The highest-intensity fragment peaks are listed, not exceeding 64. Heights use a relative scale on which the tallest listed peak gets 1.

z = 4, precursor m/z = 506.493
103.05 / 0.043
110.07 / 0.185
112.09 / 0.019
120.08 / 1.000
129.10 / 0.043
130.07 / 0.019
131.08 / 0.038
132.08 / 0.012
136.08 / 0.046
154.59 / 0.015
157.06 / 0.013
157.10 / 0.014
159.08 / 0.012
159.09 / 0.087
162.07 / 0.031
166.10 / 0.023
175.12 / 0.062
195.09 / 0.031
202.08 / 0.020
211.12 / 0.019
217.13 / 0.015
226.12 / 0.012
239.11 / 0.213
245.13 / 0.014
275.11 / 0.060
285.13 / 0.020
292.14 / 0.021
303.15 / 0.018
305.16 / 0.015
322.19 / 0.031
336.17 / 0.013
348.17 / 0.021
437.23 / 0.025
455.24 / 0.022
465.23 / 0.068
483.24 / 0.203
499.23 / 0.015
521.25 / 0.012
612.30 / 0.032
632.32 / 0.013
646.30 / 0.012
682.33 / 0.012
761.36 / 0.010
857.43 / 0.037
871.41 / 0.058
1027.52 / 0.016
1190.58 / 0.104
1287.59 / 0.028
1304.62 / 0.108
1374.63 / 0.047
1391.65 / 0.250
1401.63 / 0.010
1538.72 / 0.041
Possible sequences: no confident match
Observed mass: 2021.943 Da

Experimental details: Organism of origin: Bacillus subtilis subsp. subtilis str. 168. The peptides come from proteins digested with trypsin. Instrument | Q Exactive.